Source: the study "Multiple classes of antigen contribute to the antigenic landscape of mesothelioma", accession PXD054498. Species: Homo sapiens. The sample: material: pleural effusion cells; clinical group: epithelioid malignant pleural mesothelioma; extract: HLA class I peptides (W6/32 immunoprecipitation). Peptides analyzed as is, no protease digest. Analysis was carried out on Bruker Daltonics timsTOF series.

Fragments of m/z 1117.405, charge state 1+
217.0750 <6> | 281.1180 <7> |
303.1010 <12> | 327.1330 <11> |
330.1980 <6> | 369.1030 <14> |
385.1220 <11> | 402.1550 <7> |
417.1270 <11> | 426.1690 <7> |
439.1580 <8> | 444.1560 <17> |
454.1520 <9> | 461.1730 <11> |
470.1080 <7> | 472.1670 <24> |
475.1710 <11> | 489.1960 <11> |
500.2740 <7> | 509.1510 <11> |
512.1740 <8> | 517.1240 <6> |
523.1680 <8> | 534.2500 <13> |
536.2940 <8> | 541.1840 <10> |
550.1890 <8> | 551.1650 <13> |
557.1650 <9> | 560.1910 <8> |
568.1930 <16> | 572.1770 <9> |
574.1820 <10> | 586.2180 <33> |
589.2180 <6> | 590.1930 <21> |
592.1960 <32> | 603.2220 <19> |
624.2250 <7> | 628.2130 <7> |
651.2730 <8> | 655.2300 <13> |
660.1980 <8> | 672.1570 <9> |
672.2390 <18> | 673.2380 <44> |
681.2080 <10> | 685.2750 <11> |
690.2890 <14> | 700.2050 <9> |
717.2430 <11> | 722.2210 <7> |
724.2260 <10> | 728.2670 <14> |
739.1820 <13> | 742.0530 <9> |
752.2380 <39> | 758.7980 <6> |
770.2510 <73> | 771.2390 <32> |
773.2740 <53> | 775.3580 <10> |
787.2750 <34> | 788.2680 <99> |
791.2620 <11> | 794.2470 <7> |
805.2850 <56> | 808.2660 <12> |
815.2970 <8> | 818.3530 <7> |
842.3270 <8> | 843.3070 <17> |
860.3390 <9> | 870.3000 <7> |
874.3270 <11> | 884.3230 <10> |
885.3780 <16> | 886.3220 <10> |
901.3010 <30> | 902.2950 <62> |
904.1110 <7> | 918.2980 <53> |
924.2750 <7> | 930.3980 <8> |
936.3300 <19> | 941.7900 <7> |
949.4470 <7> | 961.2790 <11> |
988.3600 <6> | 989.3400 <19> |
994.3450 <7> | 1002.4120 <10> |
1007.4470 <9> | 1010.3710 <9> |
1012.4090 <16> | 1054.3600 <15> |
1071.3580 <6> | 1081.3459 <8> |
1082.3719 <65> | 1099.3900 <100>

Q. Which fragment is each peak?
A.
  217.0750 internal-SE
  402.1550 b_4
  472.1670 b_5-NH3
  489.1960 b_5
  586.2180 b_6-NH3
  603.2220 b_6
  672.2390 b_7-H2O
  673.2380 b_7-NH3
  690.2890 b_7
  773.2740 y_7
  787.2750 b_8-H2O
  788.2680 b_8-NH3
  805.2850 b_8
  884.3230 y_8-H2O
  902.2950 y_8
  918.2980 b_9-H2O
  936.3300 b_9
  989.3400 y_9
  1099.3900 prec-H2O

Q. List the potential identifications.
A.
* QSEGSNSDMY: 99%

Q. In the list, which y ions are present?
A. y7, y8 and y9.

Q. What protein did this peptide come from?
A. Glutamine synthetase (GLUL, P15104), residues 69 to 78.

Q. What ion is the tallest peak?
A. Assignment for m/z 1099.3900: prec-H2O, i.e. the whole peptide after loss of water.

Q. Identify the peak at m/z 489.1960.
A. m/z 489.1960 is labelled b_5, which refers to the first 5 residues (QSEGS), charge 1+.